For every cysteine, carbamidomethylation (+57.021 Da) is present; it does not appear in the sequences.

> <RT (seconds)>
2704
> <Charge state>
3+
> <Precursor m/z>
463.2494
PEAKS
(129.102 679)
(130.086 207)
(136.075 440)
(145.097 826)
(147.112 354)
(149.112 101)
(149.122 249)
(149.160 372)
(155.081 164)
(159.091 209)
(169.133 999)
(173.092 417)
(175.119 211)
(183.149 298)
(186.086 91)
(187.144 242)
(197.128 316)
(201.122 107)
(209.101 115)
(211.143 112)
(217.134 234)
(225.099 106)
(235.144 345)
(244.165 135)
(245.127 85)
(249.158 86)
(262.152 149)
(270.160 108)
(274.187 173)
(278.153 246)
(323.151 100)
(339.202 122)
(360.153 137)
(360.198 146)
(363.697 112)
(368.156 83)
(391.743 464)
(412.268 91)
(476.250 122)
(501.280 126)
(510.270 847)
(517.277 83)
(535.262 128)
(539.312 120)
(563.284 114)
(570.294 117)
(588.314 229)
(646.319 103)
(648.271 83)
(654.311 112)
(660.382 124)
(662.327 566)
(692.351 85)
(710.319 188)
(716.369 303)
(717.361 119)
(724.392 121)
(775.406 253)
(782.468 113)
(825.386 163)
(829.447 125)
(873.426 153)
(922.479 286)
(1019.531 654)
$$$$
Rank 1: TAPVPFDFTHKK (prob. 99%)
PTMs: none | Monoisotopic mass: 1386.7296 Da | Error: -2.3 ppm | Matched intensity: 34% | Backbone bonds with an ion: 7 of 11 | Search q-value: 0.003 | Protein match: Elongation factor G, mitochondrial (GFM1, Q96RP9) | Order taken from the database: T1-A2, P3-V4, F8-T9, H10-K11
Fragment assignments: y8++ = 510.270, a2 = 145.097, y1-H2O = 129.102, y8 = 1019.531, b2 = 173.092, y1 = 147.112, y7 = 922.479, y6 = 775.406, y1-NH3 = 130.086, b2-H2O = 155.081, int. PFD = 360.153, y5 = 660.382, y3 = 412.268

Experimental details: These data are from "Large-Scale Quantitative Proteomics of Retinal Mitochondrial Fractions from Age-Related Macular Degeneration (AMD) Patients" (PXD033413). The material is from Homo sapiens. Experimental condition: material: retinal pigment epithelium, organelle-enriched fraction; clinical group: early AMD (Minnesota Grading System stage 2). Digestion was done with trypsin. Instrument used: Orbitrap Fusion Lumos.